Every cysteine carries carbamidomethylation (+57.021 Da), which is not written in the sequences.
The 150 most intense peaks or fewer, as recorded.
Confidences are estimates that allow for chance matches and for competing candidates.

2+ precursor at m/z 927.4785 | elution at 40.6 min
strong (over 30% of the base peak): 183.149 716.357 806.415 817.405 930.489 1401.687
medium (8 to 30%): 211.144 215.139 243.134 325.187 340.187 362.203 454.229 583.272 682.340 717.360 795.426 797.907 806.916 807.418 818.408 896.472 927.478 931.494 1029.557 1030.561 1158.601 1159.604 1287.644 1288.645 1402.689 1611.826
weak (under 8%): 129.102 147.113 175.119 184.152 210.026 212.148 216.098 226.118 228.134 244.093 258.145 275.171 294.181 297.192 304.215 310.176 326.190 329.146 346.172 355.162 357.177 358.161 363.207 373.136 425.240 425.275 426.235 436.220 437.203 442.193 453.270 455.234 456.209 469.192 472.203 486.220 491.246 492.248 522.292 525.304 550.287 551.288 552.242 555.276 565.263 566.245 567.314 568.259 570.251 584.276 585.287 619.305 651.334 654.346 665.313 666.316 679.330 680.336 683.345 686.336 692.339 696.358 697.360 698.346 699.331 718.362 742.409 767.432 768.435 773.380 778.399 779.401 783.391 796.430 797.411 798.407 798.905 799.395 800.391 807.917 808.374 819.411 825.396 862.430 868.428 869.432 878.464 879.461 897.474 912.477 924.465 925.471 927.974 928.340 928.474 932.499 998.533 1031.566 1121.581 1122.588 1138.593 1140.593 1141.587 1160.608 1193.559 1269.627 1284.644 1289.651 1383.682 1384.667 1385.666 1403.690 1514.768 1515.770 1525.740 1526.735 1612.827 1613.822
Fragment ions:
147.11,y1 +K
275.17,y2 +Q
362.20,y3 +S
491.25,y4 +E
619.31,y5 +Q
716.36,y6 +P
817.41,y7 +T
930.49,y8 +L
1029.56,y9 +V
1158.60,y10 +E
1287.64,y11 +E
1401.69,y12 +N
1514.77,y13 +I
1611.83,y14 +P
806.42,y14++
243.13,b2 +LE
340.19,b3 +P
453.27,b4 +I
567.31,b5 +N
696.36,b6 +E
825.40,b7 +E
924.47,b8 +V
1138.59,b10 +LT
129.10,y1-H2O
258.15,y2-NH3
698.35,y6-H2O
699.33,y6-NH3
799.40,y7-H2O
912.48,y8-H2O
1140.59,y10-H2O
1269.63,y11-H2O
1383.68,y12-H2O
1384.67,y12-NH3
692.34,y12-H2O++
797.41,y14-H2O++
797.91,y14-NH3++
862.43,y15-NH3++
550.29,b5-NH3
679.33,b6-NH3
808.37,b7-NH3
1121.58,b10-NH3
215.14,a2
425.28,a4
896.47,a8
927.48,precursor++
183.15,int(PI-CO)
211.14,int(PI)
216.10,int(SQ)
226.12,int(PQ)
228.13,int(IN)
244.09,int(NE)
325.19,int(PIN)
355.16,int(PQE)
357.18,int(INE)
358.16,int(EEV)
373.14,int(NEE)
442.19,int(PQES)
454.23,int(EPIN)
456.21,int(TPQE)
472.20,int(NEEV)
486.22,int(INEE)
570.25,int(PQESQ)
583.27,int(PINEE)
682.34,int(PINEEV)
184.15,int(PI-CO) iso1
212.15,int(PI) iso1
326.19,int(PIN) iso1
363.21,y3 iso1
455.23,int(EPIN) iso1
492.25,y4 iso1
551.29,b5-NH3 iso1
584.28,int(PINEE) iso1
680.34,b6-NH3 iso1
683.35,int(PINEEV) iso1
697.36,b6 iso1
717.36,y6 iso1
718.36,y6 iso2
798.41,y14-NH3++ iso1
798.91,y14-NH3++ iso2
800.39,y7-H2O iso1
806.92,y14++ iso1
807.42,y14++ iso2
807.92,y14++ iso3
818.41,y7 iso1
819.41,y7 iso2
897.47,a8 iso1
925.47,b8 iso1
927.97,precursor++ iso1
928.47,precursor++ iso2
931.49,y8 iso1
932.50,y8 iso2
1030.56,y9 iso1
1031.57,y9 iso2
1122.59,b10-NH3 iso1
1141.59,y10-H2O iso1
1159.60,y10 iso1
1160.61,y10 iso2
1288.65,y11 iso1
1289.65,y11 iso2
1385.67,y12-NH3 iso1
1402.69,y12 iso1
1403.69,y12 iso2
1515.77,y13 iso1
1612.83,y14 iso1
1613.82,y14 iso2
Assignment: LEPINEEVLTPQESQK
Est. probability: 99%
Next best: -
Elemental formula: C80H132N20O30
Calculated mass: 1852.9418 Da
Precursor error: +0.3 ppm
Intensity explained: 90%
Cleavages seen: 14 of 15
Organism: Synechocystis sp.

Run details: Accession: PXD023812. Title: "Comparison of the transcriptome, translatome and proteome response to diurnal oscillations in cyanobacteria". The material is from Synechocystis sp. PCC 6803 substr. GT-I. Conditions of this sample: strain: PCC 6803 substrain GT-I; material: cells; medium: BG-11; setting: turbidostat photobioreactor, artificial day-night light regime, 7% CO2. Proteins were subjected to digestion with trypsin. Note that the data were acquired on Q Exactive HF with HCD fragmentation.